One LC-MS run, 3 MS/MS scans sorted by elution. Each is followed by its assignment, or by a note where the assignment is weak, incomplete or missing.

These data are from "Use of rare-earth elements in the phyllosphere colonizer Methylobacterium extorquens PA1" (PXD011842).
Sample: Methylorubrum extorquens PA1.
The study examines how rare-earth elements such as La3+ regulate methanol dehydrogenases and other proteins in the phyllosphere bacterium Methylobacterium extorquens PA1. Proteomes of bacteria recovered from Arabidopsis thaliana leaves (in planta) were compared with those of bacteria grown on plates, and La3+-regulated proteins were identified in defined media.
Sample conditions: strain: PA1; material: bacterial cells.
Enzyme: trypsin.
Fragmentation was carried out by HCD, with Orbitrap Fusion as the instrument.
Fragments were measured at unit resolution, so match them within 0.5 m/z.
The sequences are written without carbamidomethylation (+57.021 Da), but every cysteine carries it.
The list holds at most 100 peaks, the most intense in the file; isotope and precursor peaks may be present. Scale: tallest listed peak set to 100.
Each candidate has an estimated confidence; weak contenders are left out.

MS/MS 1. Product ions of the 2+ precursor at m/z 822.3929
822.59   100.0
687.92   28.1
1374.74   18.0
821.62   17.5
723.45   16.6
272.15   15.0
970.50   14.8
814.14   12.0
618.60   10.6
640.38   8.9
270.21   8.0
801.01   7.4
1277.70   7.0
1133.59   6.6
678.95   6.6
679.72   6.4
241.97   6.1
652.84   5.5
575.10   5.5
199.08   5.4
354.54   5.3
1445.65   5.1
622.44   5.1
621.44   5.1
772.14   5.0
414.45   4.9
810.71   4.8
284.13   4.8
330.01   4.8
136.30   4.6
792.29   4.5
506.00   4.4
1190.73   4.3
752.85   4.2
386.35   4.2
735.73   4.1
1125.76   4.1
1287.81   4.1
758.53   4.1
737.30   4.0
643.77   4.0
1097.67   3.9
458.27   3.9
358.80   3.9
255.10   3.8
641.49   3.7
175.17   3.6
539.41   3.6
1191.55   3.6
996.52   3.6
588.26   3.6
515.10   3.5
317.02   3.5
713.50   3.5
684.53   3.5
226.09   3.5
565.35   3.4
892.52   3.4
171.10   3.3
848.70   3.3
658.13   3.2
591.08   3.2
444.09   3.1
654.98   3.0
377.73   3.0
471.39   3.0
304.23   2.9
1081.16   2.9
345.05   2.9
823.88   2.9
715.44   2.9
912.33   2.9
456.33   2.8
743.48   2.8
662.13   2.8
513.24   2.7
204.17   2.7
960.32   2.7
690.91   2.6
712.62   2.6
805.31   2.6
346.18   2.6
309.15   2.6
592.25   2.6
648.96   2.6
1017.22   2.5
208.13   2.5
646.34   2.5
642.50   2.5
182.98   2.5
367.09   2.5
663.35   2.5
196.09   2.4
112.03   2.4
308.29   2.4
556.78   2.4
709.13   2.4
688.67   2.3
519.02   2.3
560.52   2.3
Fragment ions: none made
Top hit: unidentified

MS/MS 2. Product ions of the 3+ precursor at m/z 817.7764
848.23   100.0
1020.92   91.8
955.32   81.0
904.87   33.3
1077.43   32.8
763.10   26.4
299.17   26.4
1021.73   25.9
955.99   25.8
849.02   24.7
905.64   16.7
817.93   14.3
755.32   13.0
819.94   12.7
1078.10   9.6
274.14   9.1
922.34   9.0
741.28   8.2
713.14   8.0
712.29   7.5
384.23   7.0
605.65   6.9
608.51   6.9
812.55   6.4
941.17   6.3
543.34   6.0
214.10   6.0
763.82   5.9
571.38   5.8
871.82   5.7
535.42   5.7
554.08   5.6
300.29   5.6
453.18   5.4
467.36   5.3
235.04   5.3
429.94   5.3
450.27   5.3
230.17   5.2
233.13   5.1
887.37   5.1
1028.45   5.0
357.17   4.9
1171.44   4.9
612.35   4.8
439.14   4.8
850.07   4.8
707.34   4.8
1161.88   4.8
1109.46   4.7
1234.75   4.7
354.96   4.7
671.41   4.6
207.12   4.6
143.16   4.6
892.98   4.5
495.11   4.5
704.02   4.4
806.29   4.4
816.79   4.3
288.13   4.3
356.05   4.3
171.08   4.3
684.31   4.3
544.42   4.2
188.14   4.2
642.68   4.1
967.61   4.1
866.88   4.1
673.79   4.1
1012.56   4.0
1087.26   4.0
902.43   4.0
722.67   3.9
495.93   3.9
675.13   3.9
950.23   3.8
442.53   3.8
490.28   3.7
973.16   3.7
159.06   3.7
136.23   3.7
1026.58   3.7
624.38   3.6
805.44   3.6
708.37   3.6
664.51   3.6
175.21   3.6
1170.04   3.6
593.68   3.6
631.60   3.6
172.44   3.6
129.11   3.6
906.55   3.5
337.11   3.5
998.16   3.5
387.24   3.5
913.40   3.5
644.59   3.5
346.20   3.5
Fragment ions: y1 = 175.21, y2 = 288.13, y5 = 671.41, y13^2 = 763.10, y15^2 = 848.23, y16^2 = 904.87, y17^2 = 955.32, y18^2 = 1020.92, y19^2 = 1077.43, b2 = 171.08, b3 = 299.17, b5 = 543.34, b10 = 1028.45, y20-H2O^3 = 755.32, a2 = 143.16
Top hit: LGQIMTLGITPTRPATEYGYIR 0.95
Calculated monoisotopic mass: 2450.2992 Da

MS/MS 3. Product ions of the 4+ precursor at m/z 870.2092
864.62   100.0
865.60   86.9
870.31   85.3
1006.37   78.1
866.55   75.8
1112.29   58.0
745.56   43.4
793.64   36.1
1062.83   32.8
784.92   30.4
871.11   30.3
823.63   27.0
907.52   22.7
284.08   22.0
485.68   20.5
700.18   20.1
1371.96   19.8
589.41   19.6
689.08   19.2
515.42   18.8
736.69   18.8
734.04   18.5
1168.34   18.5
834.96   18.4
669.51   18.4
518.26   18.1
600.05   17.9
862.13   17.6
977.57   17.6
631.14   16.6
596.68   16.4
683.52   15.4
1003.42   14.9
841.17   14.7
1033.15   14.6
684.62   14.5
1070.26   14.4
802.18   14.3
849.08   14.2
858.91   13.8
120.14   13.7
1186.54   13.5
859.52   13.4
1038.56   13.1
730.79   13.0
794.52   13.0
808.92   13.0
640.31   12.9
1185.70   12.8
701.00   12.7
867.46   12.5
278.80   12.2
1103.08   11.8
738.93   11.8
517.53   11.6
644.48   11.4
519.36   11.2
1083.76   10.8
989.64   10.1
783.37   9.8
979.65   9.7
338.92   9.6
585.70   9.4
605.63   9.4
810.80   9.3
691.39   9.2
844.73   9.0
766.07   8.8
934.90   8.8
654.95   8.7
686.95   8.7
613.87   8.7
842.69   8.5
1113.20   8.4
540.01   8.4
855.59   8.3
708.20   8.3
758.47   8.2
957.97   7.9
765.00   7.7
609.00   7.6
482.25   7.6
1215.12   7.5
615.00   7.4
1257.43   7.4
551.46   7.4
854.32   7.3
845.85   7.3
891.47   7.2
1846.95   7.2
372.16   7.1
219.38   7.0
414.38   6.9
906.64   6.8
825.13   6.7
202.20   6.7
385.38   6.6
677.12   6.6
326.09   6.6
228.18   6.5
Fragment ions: y5 = 518.26, y6 = 589.41, y7 = 736.69, y8 = 793.64, y9 = 906.64, y10 = 977.57, b13^2 = 758.47, b15^2 = 864.62, b18^2 = 1006.37, b19^2 = 1062.83, b20^2 = 1112.29, b21^2 = 1185.70, b25^2 = 1371.96, immonium F = 120.14, y8 iso1 = 794.52
Top hit: VDEKRQPIEGSEFVLPADLVFMAIGFAGSVQK 0.90
Calculated monoisotopic mass: 3476.8014 Da